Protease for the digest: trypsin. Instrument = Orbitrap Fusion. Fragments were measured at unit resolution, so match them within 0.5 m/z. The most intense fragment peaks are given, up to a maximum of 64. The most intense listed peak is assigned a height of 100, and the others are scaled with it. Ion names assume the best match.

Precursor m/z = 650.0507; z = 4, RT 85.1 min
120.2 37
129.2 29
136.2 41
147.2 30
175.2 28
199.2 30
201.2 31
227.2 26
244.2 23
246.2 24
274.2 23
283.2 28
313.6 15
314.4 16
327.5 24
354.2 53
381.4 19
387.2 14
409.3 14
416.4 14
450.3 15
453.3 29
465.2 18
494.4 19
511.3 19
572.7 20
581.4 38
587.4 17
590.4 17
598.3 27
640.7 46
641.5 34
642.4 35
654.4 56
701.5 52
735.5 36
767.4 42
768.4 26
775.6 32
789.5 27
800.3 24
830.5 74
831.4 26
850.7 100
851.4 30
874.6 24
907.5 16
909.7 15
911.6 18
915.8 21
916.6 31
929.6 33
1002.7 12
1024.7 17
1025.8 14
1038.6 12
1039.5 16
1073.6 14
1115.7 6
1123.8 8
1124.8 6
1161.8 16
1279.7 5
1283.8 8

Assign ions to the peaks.
850.7 y13 2+, 654.4 b6, 767.4 b7, 120.2 imm F, 735.5 y11 2+, 642.4 y10 2+, 147.2 y1, 768.4 b7 isotope, 800.3 y12 2+, 874.6 y7-H2O, 494.4 b5, 381.4 b4, 1039.5 y8, 1283.8 y10

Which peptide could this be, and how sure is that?
DAHGIC(cam)IMTEWDEFKNLDFQK - near certain, 99%

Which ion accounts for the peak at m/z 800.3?
The ion observed at m/z 800.3 is y12 2+. It represents the last 12 residues (EWDEFKNLDFQK), charge 2+.